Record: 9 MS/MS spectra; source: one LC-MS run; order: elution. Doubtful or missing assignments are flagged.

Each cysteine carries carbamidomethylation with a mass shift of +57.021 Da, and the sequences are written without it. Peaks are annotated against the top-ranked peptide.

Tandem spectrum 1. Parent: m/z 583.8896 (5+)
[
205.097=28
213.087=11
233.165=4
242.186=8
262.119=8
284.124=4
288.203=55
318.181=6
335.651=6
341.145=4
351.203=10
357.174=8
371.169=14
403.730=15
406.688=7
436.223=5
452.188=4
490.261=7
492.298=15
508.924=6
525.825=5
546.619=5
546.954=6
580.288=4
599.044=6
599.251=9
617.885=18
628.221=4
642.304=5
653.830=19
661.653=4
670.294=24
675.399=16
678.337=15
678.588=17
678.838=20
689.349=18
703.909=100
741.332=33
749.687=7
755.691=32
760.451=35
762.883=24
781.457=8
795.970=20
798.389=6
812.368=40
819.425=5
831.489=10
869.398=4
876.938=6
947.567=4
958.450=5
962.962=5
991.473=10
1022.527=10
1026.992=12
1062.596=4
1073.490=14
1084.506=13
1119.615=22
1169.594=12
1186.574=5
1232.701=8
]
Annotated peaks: {"b2": 205.097, "b3": 262.119, "PDA internal": 284.124, "GFI internal": 318.181, "PDAG internal": 341.145, "y3": 351.203, "y7++": 403.730, "y11+++": 436.223, "y13+++": 508.924, "y14+++": 546.619, "y14+++ M+1": 546.954, "parent-NH3^5": 580.288, "y17+++": 642.304, "y11++": 653.830, "y12++": 689.349, "y21+++": 755.691, "y13++": 762.883, "y22+++": 798.389, "y14++": 819.425, "y15++": 876.938, "y17++": 962.962, "y18++": 991.473, "y9": 1022.527, "y19++": 1026.992, "y20++": 1084.506, "y10": 1169.594}
Best candidate: GFGFIKPDAGGDDLFAHFSEIRADGFK selected as M+1 - very high
Formula: C135H192N34O39 | Share of listed intensity explained: 32%

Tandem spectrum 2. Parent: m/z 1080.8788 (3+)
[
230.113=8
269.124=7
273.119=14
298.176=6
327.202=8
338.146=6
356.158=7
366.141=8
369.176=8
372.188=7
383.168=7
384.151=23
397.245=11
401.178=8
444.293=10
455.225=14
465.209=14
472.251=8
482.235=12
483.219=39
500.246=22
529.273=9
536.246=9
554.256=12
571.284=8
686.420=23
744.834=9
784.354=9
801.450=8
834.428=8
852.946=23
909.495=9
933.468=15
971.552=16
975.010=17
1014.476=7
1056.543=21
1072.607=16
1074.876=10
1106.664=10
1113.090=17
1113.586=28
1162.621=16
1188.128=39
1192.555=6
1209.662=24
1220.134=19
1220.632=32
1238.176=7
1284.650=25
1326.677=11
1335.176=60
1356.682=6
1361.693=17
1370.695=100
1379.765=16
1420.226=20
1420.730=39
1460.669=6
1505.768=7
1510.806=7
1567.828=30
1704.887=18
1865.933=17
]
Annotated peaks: {"b3": 230.113, "b4-H2O": 269.124, "TGN internal": 273.119, "TGNV internal": 372.188, "b5-H2O": 383.168, "b5-NH3": 384.151, "b5": 401.178, "y4": 444.293, "a6": 472.251, "b6-H2O": 482.235, "b6-NH3": 483.219, "b6": 500.246, "b7-NH3": 554.256, "b7": 571.284, "y6": 686.420, "b9-NH3": 784.354, "y7": 801.450, "y16++": 852.946, "y17++": 909.495, "y9": 971.552, "y18++": 975.010, "y19++": 1056.543, "y10": 1072.607, "parent-NH3+++": 1074.876, "y20++": 1113.090, "y20++ M+1": 1113.586, "y21++": 1162.621, "y11": 1209.662, "y22++": 1220.134, "y22++ M+1": 1220.632, "y23++": 1284.650, "y24++": 1335.176, "y25-H2O++": 1361.693, "y25++": 1370.695, "y13": 1379.765, "y26++": 1420.226, "y26++ M+1": 1420.730, "y28++": 1505.768, "y14": 1510.806, "y15": 1567.828, "y16": 1704.887}
Best candidate: GATGNVATEDVLYMLHGMGIHTGIDLEAVVR selected as M+1 - very high
Formula: C140H227N39O45S2 | Share of listed intensity explained: 77%

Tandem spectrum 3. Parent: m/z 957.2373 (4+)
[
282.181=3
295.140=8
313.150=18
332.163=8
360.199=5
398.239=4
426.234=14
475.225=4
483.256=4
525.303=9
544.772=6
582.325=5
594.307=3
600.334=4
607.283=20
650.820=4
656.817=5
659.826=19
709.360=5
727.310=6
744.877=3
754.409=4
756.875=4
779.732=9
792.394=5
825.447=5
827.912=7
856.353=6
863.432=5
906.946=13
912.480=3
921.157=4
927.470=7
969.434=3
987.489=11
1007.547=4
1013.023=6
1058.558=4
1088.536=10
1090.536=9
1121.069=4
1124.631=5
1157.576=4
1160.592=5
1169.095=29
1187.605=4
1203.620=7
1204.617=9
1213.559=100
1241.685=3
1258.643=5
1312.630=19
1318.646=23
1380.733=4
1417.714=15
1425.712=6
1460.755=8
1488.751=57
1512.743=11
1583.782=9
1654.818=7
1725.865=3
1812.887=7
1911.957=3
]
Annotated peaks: {"PSQ-H2O internal": 295.140, "PSQ internal": 313.150, "b3": 332.163, "y3": 360.199, "PSQI internal": 426.234, "y4": 475.225, "PSQIV internal": 525.303, "y10++": 607.283, "b11-H2O++": 650.820, "y11++": 656.817, "b11++": 659.826, "b12++": 709.360, "y6": 727.310, "b13++": 744.877, "y13++": 756.875, "y22+++": 779.732, "y14++": 792.394, "y15++": 827.912, "y7": 856.353, "y16++": 863.432, "y17++": 906.946, "b8": 927.470, "y8": 969.434, "y19++": 1013.023, "b9": 1090.536, "y22-NH3++": 1160.592, "y22++": 1169.095, "b10": 1203.620, "y23++": 1204.617, "y10": 1213.559, "y11": 1312.630, "b11": 1318.646, "b12": 1417.714, "y12": 1425.712, "a13": 1460.755, "b13": 1488.751, "y13": 1512.743, "y14": 1583.782, "y15": 1654.818, "y16": 1725.865, "y17": 1812.887, "y18": 1911.957}
Best candidate: MVTPDRVQYIDVAPSQIVSAAASLVPFLEHDDANR selected as M+1 - very high
Formula: C168H266N46O54S | Share of listed intensity explained: 83%

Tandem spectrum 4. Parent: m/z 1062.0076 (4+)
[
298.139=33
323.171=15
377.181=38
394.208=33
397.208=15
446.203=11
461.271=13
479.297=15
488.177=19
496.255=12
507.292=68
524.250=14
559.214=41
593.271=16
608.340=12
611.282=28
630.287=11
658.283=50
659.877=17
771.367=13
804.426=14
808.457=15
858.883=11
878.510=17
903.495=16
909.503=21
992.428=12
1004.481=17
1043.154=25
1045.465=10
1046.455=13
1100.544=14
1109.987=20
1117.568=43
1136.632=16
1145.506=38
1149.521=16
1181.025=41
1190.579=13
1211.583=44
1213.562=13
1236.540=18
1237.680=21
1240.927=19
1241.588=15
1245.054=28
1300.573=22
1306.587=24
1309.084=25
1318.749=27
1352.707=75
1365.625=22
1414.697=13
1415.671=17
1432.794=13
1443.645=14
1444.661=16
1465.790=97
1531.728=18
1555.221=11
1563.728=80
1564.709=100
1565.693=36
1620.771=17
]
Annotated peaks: {"PAE internal": 298.139, "PGPA internal": 323.171, "b3": 377.181, "PGPAA internal": 394.208, "PAEV internal": 397.208, "NFSP internal": 446.203, "a4": 496.255, "PGPAAL internal": 507.292, "b4": 524.250, "b5-H2O": 593.271, "b5": 611.282, "y15++": 858.883, "y8": 992.428, "b10": 1004.481, "y18++": 1045.465, "b11-NH3": 1100.544, "y19++": 1109.987, "b11": 1117.568, "y20++": 1145.506, "y21++": 1181.025, "y34+++": 1211.583, "y22-NH3++": 1236.540, "y22++": 1245.054, "y23-NH3++": 1300.573, "y12": 1306.587, "y23++": 1309.084, "y24++": 1365.625, "b14": 1414.697, "y13": 1443.645, "y13 M+1": 1444.661, "y28-CH4SO++": 1531.728, "y28-NH3++": 1555.221, "y28++": 1563.728}
Best candidate: VYNFSPGPAALPAEVLQQAAEEMLSWHGTGVSVM(ox)EMSHR selected as M+2 - low / VYNFSPGPAALPAEVLQQAAEEMLSWHGTGVSVMEM(ox)SHR selected as M+2 - very low
Too few site-determining ions to place the modification firmly.

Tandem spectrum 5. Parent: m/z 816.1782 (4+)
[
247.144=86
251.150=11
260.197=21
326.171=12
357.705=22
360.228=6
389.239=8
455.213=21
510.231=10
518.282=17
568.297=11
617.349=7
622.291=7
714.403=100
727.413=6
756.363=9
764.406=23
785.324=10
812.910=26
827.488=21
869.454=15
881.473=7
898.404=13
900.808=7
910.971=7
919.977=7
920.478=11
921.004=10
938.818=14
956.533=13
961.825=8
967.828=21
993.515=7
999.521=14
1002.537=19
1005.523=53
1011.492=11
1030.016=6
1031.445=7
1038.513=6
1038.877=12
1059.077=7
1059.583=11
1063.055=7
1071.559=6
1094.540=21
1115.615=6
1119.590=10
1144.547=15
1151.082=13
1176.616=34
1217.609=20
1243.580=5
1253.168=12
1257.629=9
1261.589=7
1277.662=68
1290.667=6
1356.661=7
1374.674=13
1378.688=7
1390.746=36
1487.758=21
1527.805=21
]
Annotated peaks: {"b2": 247.144, "LH internal": 251.150, "y2": 260.197, "PVE internal": 326.171, "y6++": 357.705, "b3": 360.228, "y3": 389.239, "PVEE internal": 455.213, "y4": 518.282, "PVEEL internal": 568.297, "y5": 617.349, "y6": 714.403, "b7": 756.363, "y13++": 764.406, "y7": 827.488, "y23+++": 881.473, "y16++": 921.004, "y25+++": 938.818, "y8": 956.533, "y26+++": 967.828, "y17++": 1002.537, "y27+++": 1005.523, "y18++": 1059.077, "y18++ M+1": 1059.583, "b20++": 1071.559, "y19++": 1115.615, "y9": 1119.590, "b11": 1144.547, "y10": 1176.616, "b22++": 1217.609, "y22++": 1253.168, "b12": 1257.629, "y11": 1277.662, "y12": 1390.746, "y13": 1527.805}
Best candidate: FVLSN(deam)GHGSMLIYSLLHLTGYELPVEELK selected as M+1 - high
Formula: C151H234N34O44S | Share of listed intensity explained: 72%

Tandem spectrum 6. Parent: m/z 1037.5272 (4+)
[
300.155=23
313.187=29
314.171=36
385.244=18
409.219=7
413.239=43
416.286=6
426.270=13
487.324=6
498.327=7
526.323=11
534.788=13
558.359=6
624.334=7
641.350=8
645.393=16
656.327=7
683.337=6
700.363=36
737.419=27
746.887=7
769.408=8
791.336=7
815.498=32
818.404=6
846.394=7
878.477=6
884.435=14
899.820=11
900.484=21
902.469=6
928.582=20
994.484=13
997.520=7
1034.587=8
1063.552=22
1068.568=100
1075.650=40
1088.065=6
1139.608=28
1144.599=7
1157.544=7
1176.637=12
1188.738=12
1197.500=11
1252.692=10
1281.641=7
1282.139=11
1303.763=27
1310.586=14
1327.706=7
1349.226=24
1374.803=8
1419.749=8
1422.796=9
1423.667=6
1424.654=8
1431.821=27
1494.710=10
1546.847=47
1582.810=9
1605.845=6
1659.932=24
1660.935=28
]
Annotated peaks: {"VAE internal": 300.155, "b3": 313.187, "b4": 426.270, "y11++": 534.788, "y7-NH3": 683.337, "y7": 700.363, "b7": 737.419, "y9": 900.484, "b10": 1034.587, "y11": 1068.568, "y12": 1139.608, "y13": 1252.692, "y24++": 1281.641, "y24++ M+1": 1282.139, "b14": 1419.749, "y15": 1422.796, "b15": 1582.810}
Best candidate: IAQLPDVPTVAEQGYPGFEMTQWYGLLAPASLPQAAADK selected as M+3 - high
Formula: C190H287N45O57S | Share of listed intensity explained: 35%

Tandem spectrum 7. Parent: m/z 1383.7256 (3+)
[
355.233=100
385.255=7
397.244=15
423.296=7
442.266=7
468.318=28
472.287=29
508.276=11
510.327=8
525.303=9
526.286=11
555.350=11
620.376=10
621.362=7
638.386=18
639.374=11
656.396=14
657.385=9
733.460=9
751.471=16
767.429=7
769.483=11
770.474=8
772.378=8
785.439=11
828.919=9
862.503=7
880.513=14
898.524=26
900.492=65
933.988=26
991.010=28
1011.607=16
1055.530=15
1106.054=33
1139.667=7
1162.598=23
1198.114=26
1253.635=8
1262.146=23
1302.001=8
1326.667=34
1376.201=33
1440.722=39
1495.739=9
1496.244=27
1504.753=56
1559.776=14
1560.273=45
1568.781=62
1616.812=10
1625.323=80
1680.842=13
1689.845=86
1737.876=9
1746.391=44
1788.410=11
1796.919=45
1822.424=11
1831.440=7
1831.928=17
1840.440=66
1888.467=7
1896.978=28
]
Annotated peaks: {"b3": 355.233, "y3": 385.255, "LQLS internal": 442.266, "b4": 468.318, "y4": 472.287, "b5": 555.350, "b6-H2O": 638.386, "b6-NH3": 639.374, "b6": 656.396, "b7-H2O": 751.471, "b7": 769.483, "y12++": 772.378, "y13++": 828.919, "b8-H2O": 880.513, "b8": 898.524, "y7": 900.492, "y15++": 933.988, "y16++": 991.010, "b9": 1011.607, "y17++": 1055.530, "y18++": 1106.054, "b10": 1139.667, "y19++": 1162.598, "y20++": 1198.114, "y21-NH3++": 1253.635, "y21++": 1262.146, "y22++": 1326.667, "y23++": 1376.201, "y24++": 1440.722, "y25-H2O++": 1495.739, "y25-NH3++": 1496.244, "y25++": 1504.753, "y26-H2O++": 1559.776, "y26-NH3++": 1560.273, "y26++": 1568.781, "y27-NH3++": 1616.812, "y27++": 1625.323, "y28-H2O++": 1680.842, "y28++": 1689.845, "y29-NH3++": 1737.876, "y29++": 1746.391, "y30-NH3++": 1788.410, "y30++": 1796.919, "y31-NH3++": 1831.928, "y31++": 1840.440, "y32-NH3++": 1888.467, "y32++": 1896.978}
Best candidate: LLQLSTLELQQEVEQALTENPLLERENDWIESPLR selected as M+2 - very high
Formula: C182H296N48O62 | Share of listed intensity explained: 90%

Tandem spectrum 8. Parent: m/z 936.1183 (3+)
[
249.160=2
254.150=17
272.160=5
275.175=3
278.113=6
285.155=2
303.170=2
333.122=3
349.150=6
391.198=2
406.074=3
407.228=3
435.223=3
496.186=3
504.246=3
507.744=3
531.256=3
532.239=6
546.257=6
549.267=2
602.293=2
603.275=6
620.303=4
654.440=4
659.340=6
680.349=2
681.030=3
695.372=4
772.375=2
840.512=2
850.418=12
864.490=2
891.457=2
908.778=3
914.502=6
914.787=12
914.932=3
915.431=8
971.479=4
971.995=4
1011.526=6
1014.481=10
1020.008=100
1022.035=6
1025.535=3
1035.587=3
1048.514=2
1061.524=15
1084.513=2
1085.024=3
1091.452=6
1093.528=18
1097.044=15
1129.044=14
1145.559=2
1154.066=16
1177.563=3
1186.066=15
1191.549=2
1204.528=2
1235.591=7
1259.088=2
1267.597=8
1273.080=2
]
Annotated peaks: {"b3-H2O": 254.150, "b3": 272.160, "YN internal": 278.113, "NAM(ox) internal": 333.122, "YNA internal": 349.150, "IYN internal": 391.198, "a4": 407.228, "b4": 435.223, "YNAM(ox) internal": 496.186, "y7++": 507.744, "b5-H2O": 531.256, "b5-NH3": 532.239, "b5": 549.267, "b6-H2O": 602.293, "b6-NH3": 603.275, "b6": 620.303, "y12++": 772.375, "y14++": 850.418, "y15++": 914.932, "y15++ M+1": 915.431, "y16++": 971.479, "y7": 1014.481, "y17++": 1020.008, "y18-CH4SO++": 1061.524, "y18-H2O++": 1084.513, "y18-H2O++ M+1": 1085.024, "y18++": 1093.528, "y19-CH4SO++": 1097.044, "y19++": 1129.044, "y20-CH4SO++": 1154.066, "y20++": 1186.066, "y21-CH4SO++": 1235.591, "y21-NH3++": 1259.088, "y21++": 1267.597}
Best candidate: ASIYNAM(ox)PLEGVMALVDFMREFER selected as M+1 - high
Formula: C124H193N31O37S3 | Share of listed intensity explained: 75%

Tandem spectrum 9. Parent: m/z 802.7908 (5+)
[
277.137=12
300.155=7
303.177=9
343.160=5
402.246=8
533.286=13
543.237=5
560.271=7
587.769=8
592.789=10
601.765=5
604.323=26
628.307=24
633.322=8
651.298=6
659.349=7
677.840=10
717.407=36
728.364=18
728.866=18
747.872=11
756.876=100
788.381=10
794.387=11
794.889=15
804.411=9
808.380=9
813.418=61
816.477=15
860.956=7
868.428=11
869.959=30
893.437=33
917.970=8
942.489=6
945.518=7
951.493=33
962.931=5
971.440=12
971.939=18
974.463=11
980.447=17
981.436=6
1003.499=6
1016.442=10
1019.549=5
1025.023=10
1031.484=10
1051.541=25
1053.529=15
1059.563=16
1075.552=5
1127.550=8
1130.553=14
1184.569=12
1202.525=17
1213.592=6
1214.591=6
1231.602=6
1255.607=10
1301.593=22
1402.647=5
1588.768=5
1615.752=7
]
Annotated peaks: {"b3": 300.155, "NVE internal": 343.160, "b5": 543.237, "y10++": 592.789, "b10++": 601.765, "y11++": 628.307, "y5": 633.322, "b11++": 651.298, "y12++": 677.840, "y13++": 728.364, "y13++ M+1": 728.866, "y14-H2O++": 747.872, "y14++": 756.876, "y15-H2O++": 804.411, "b14++": 808.380, "y15++": 813.418, "y16-H2O++": 860.956, "y16++": 869.959, "y7": 893.437, "y17-H2O++": 942.489, "y17++": 951.493, "b17-H2O++": 971.440, "b17-NH3++": 971.939, "b17++": 980.447, "b9": 1016.442, "y18++": 1025.023, "y19++": 1075.552, "y9": 1127.550, "y10": 1184.569, "b10": 1202.525, "y11": 1255.607, "b11": 1301.593, "b12": 1402.647, "b14": 1615.752}
Best candidate: DALNEAMRDWVTNVENTFYIIGTVAGPHPYPMMVR selected as M+2 - very high
Formula: C179H271N47O52S3 | Share of listed intensity explained: 63%

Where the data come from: Species: Cupriavidus necator H16. Recorded for this sample: strain: H16 (DSM 428); genome: GCA_000009285.2; material: whole cells; setting: chemostat steady state; medium: minimal medium, ammonium limitation (fructose carbon source); dilution rate: 0.20 per hour. Protein digestion was performed with trypsin. Spectra were acquired by HCD fragmentation; the instrument was Q Exactive HF.